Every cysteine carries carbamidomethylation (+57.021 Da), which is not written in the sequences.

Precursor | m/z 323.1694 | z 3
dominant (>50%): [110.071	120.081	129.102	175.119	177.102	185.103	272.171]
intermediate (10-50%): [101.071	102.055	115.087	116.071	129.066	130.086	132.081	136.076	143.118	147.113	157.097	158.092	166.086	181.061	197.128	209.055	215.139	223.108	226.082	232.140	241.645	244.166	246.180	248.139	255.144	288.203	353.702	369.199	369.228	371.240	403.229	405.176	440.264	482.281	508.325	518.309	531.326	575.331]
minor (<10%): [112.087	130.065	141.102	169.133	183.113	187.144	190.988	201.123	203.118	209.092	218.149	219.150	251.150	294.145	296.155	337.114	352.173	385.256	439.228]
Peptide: ENELIHGR - 0.95
Molecular formula: C40H66N14O14
Theoretical neutral mass: 966.4883 Da
Share of listed intensity explained: 29%
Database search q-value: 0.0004
Protein: Chlorophyll a-b binding protein, chloroplastic (D9Q98_009594, A0A9D4YSP2)
Location: 152-159
Organism: Chlorella vulgaris
Neutral mass: 966.486 Da
Residues whose order the peaks leave open: E1-L4
Peak assignments: 102.055 a1 | 110.071 imm. H | 112.087 imm. R-17 | 158.092 y1-17 | 175.119 y1 | 185.103 y3(2+) | 226.082 b2-18 | 232.140 y2 | 241.645 y4(2+) | 352.173 y3-17 | 353.702 y6-18(2+) | 369.199 y3 | 482.281 y4

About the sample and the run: The sample was obtained from Chlorella vulgaris. Recorded for this sample: material: whole cells; treatment: spark discharge; extract: pellet; time: directly processed. Proteolysis: trypsin. MS instrument: Q Exactive | fragmentation: HCD.